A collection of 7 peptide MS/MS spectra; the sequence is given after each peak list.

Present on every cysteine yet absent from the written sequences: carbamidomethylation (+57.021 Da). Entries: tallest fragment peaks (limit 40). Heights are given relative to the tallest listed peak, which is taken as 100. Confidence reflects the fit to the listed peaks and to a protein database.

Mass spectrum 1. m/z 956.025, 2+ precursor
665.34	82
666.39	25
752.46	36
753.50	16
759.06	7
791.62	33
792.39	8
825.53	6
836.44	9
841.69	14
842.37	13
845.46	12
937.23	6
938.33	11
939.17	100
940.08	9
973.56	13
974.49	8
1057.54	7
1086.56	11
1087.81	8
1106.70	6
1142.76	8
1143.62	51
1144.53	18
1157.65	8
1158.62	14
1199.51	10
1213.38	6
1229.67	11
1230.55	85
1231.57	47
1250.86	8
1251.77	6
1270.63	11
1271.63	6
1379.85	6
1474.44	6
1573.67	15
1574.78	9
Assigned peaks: y(7) 845.46; y(8) +Q 973.56; y(9) +L 1086.56; y(10) +A 1157.65; y(11) +I 1270.63; y(14)++ +PTL 791.62; y(15)++ +T 842.37; b(8) 825.53; b(9) +L 938.33; b(12) +QAL 1250.86; b(13) +E 1379.85; y(8) isotope 974.49; b(12) isotope 1251.77; y(11) isotope 1271.63
Best hit: DITPTLIALQALEEIDR
Conf.: strong
Modifications: none
Measured neutral mass: 1910.035 Da
Residues whose order the peaks leave open: D1-I2, P4-L6, A11-L12, E14-R17

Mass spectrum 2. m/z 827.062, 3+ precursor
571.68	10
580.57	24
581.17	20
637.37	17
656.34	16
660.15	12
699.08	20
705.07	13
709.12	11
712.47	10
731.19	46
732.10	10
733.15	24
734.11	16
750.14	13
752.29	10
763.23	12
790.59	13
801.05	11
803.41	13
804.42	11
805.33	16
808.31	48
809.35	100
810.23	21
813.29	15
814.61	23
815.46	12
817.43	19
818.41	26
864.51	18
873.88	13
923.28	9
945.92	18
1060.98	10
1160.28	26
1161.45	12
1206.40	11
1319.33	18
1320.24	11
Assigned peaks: y(6) 733.15; y(10) 1160.28; y(10)++ 580.57; y(11)++ +L 637.37; y(14)++ +NTQ 809.35; y(16)++ +TQ 923.28; b(12) 1206.40; b(13) +L 1319.33; b(13)++ 660.15; b(14)++ +P 709.12; b(17)++ +DNT 873.88; y(10) isotope 1161.45; b(13) isotope 1320.24
Best hit: DVSASSSTQNTQLPDNTPYLNAR
Conf.: strong
Modifications: none
Measured neutral mass: 2478.164 Da
Residues whose order the peaks leave open: D1-S7, T8-Q9, N10-Q12, D15-T17, P18-R23

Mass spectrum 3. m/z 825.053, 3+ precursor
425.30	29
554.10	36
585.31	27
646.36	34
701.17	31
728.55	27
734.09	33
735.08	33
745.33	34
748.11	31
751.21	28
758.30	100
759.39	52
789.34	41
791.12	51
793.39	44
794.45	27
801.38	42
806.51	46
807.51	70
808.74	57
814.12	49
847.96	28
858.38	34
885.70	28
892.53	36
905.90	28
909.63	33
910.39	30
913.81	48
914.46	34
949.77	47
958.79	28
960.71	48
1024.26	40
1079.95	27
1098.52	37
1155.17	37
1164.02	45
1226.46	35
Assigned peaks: y(3) +DYK 425.30; y(4) +E 554.10; y(5) +F 701.17; y(6) +G 758.30; y(13)++ 745.33; y(17)++ 909.63; b(5) 585.31; b(12) 1226.46; b(17)++ 858.38; b(19)++ +GF 960.71; b(22)++ +EDY 1164.02; b(22)-H2O++ 1155.17; y(6) isotope 759.39
Best hit: LNEVEAGLSALEAAM(ox)EAGFEDYK
Conf.: strong
Modifications: oxidation on M15
Measured neutral mass: 2472.137 Da
Residues whose order the peaks leave open: L1-E5, G7-A10, L11-E12, A13-A17, D21-Y22

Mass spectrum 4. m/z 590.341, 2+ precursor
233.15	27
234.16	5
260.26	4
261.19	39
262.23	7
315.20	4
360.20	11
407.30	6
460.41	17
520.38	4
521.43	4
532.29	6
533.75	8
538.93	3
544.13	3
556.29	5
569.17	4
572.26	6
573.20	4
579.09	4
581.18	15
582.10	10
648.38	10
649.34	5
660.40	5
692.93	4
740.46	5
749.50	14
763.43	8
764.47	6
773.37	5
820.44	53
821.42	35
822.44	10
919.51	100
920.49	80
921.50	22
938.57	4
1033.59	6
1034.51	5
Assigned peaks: y(2) +LK 260.26; y(3) +F 407.30; y(4) +L 520.38; y(6) +GA 648.38; y(7) +D 763.43; y(8) +G 820.44; y(9) +V 919.51; y(9)++ 460.41; y(10)++ +F 533.75; b(2) +LF 261.19; b(3) +V 360.20; b(5) +GD 532.29; b(7) +GA 660.40; b(8) +L 773.37; b(10) +FL 1033.59; b(6)-NH3 572.26; a(2) 233.15; precursor-H2O++ 581.18; y(6) isotope 649.34; y(8) isotope 821.42; b(10) isotope 1034.51
Best hit: LFVGDGALFLK
Conf.: very strong
Modifications: none
Measured neutral mass: 1178.667 Da
Residues whose order the peaks leave open: G6-A7

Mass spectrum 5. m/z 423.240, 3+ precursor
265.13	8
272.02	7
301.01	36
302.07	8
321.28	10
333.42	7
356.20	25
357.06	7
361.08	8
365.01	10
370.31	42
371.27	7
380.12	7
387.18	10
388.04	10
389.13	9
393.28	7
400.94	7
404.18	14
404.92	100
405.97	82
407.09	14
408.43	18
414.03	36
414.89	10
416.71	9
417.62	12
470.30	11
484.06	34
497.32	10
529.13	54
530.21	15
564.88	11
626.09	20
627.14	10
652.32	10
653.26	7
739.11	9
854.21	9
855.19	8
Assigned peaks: y(3) +PGK 301.01; y(4) +I 414.03; y(5) +D 529.13; y(5)++ 265.13; b(5) 626.09; b(6) +I 739.11; b(6)++ 370.31; b(7) +D 854.21; b(8)++ +I 484.06; b(6)-H2O++ 361.08; y(4) isotope 414.89; y(5) isotope 530.21; b(5) isotope 627.14
Best hit: LHLFDIDIPGK
Conf.: strong
Modifications: none
Measured neutral mass: 1266.698 Da
Residues whose order the peaks leave open: L1-D5, P9-K11

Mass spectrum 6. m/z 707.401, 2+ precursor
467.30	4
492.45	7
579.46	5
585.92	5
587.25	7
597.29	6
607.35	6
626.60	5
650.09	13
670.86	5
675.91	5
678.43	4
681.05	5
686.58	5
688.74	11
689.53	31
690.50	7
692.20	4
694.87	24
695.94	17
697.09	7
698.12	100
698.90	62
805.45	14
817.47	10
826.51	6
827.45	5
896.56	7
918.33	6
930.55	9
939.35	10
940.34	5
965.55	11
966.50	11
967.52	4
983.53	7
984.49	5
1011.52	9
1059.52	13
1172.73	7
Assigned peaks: y(6) 689.53; y(7) +Q 817.47; y(8) +L 930.55; y(9) +E 1059.52; y(10) +I 1172.73; b(5) 597.29; b(4)-NH3 467.30; b(5)-H2O 579.46; precursor-H2O++ 698.12; y(6) isotope 690.50
Best hit: QLIELQNDLSIK
Conf.: strong
Modifications: none
Measured neutral mass: 1412.787 Da
Residues whose order the peaks leave open: Q1-L2, N7-K12

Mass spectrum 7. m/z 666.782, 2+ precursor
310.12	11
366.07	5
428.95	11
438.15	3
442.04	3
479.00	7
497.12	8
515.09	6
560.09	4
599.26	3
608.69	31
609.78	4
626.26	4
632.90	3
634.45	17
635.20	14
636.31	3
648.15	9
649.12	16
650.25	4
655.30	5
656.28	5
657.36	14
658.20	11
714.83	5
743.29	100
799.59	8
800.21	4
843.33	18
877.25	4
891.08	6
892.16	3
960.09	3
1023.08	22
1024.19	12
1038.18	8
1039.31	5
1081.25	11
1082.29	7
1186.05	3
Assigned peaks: y(2) +YK 310.12; y(5) +HAD 632.90; y(8) +FEE 1038.18; b(3) +M(ox)FF 442.04; b(8) 1023.08; b(9) +Y 1186.05; y(4)-NH3 479.00; precursor-H2O++ 657.36; b(8) isotope 1024.19; y(8) isotope 1039.31
Best hit: M(ox)FFEEHADYK
Conf.: very strong
Modifications: oxidation on M1
Measured neutral mass: 1331.549 Da
Residues whose order the peaks leave open: M1-F2, H6-D8

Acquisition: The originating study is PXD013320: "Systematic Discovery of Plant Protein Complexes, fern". Source organism: Ceratopteris richardii. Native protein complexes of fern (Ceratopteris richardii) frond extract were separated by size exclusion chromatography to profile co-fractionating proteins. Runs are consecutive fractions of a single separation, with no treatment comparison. Enzyme used for proteolysis: trypsin. Data acquired on Orbitrap Fusion. Fragment masses are of low resolution, good to about 0.5 m/z.